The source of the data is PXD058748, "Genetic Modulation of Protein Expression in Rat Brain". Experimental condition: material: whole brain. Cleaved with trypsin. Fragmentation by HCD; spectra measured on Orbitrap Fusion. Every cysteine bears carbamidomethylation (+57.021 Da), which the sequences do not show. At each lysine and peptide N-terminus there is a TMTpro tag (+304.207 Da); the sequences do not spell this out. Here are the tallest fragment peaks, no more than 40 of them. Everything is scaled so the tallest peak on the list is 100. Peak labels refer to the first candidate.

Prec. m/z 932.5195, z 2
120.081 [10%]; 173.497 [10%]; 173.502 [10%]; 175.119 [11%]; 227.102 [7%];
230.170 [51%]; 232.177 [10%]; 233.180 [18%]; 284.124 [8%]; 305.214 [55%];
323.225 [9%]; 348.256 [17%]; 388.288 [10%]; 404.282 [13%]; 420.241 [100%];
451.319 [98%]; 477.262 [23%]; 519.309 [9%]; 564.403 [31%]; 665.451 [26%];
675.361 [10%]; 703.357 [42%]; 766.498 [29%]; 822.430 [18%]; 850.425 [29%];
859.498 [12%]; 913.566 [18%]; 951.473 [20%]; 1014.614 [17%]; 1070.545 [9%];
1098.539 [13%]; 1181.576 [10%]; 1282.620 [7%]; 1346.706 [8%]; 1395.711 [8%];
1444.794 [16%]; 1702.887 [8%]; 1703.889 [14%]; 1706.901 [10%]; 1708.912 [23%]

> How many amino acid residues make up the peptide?
11 residues long.

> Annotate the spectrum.
y(1) +K 451.319; y(2) +L 564.403; y(3) +T 665.451; y(4) +T 766.498; y(5) +F 913.566; y(6) +T 1014.614; y(10) 1444.794; b(1) +D 420.241; b(2) +G 477.262; b(4) +PE 703.357; b(5) +F 850.425; b(6) +T 951.473; b(7) +F 1098.539; b(8)-18 1181.576; b(9)-18 1282.620; b(10)-18 1395.711; a(4) 675.361; a(5) 822.430; a(7) 1070.545; internal PE 227.102; internal GPE 284.124; imm(F) 120.081; tag ion 305.214

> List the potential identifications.
DGPEFTFTTLK [99%]